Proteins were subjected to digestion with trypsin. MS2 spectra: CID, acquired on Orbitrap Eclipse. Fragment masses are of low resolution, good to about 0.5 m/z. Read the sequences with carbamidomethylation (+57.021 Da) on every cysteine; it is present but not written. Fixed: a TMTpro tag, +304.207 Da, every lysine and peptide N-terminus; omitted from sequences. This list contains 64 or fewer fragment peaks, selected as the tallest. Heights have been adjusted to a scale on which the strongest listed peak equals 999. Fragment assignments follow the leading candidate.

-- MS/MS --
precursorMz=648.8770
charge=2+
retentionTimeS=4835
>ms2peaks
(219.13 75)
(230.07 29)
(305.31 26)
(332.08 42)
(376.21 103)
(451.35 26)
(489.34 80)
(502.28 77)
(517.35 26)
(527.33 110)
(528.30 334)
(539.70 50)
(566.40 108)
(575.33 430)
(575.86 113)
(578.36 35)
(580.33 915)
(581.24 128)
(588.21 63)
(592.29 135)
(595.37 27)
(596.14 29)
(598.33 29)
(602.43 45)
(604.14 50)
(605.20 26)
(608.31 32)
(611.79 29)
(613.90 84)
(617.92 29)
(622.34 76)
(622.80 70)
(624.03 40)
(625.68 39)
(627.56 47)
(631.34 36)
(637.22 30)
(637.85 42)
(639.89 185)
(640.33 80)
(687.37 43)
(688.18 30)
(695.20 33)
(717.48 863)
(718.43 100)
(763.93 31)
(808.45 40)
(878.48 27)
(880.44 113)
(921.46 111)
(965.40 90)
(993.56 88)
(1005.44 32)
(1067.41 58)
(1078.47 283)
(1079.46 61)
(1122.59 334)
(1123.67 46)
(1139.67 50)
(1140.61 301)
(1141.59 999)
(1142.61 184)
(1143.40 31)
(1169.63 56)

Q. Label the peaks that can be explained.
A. 580.33 y4+ | 808.45 y6+ | 921.46 y7+ | 376.21 b1+ | 489.34 b2+ | 602.43 b3+ | 717.48 b4+ | 880.44 b5+ | 993.56 b6+ | 1122.59 b7+ | 639.89 parent-H2O++ | 581.24 y4+ isotope | 718.43 b4+ isotope | 1123.67 b7+ isotope

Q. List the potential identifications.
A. ALIDYIER
Match probability: 85%
Other contenders: ALLDYLER [15%]
The sequence fits with Ile and with Leu.

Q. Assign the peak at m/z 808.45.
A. The peak at m/z 808.45 comes from y6+, that is, the last 6 residues (IDYIER), charge 1+.